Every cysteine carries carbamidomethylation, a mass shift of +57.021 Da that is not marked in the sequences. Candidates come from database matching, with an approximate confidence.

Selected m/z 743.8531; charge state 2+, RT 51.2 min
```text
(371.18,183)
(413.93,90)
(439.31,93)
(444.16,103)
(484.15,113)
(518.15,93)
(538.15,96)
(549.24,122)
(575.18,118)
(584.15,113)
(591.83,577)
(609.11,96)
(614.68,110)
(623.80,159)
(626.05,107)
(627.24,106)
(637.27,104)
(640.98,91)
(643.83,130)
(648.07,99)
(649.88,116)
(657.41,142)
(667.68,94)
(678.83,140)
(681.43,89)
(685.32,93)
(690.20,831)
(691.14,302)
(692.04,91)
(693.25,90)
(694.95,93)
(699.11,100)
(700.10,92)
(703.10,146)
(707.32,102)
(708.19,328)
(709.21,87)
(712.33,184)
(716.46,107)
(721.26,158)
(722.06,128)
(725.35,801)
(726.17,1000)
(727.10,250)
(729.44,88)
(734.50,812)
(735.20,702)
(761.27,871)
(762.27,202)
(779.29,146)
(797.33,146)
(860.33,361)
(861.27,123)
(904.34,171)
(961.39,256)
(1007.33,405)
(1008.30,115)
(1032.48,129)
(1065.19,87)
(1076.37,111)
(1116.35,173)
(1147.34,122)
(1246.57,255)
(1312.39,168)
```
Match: STAGYFVAN(+0.98)GM(+15.99)PVR (near certain, 98%)
Mods: deamidation on N9 and oxidation on M11
Monoisotopic mass: 1485.6922 Da
Intensity explained: 51%
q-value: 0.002
Protein: Oxygen-dependent choline dehydrogenase (betA, Q8X6C6)
Species: Escherichia coli
Measured neutral mass: 1485.692 Da
Residues whose order the peaks leave open: S1-T2, A3-Y5, P12-V13
Peak assignments: 371.18 y3, 518.15 y4, 575.18 y5, 609.11 b6-H2O, 649.88 y12++, 690.20 y6, 691.14 y6 M+1, 708.19 b7-H2O, 709.21 b7-H2O M+1, 726.17 b7, 727.10 b7 M+1, 734.50 p-H2O++, 761.27 y7, 762.27 y7 M+1, 779.29 b8-H2O, 797.33 b8, 860.33 y8, 861.27 y8 M+1, 1007.33 y9, 1008.30 y9 M+1, 1116.35 b11, 1312.39 b13

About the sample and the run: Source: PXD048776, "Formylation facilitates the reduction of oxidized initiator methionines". Species sampled: Escherichia coli. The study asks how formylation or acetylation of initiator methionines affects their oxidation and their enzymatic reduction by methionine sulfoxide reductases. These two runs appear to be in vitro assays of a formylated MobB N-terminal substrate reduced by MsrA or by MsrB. Sample conditions: method: C18 nanoLC, Orbitrap Fusion Lumos, positive mode, DDA CID. Digestion enzyme: trypsin. Ion dissociation was performed by CID. Fragment masses are of low resolution, good to about 0.5 m/z.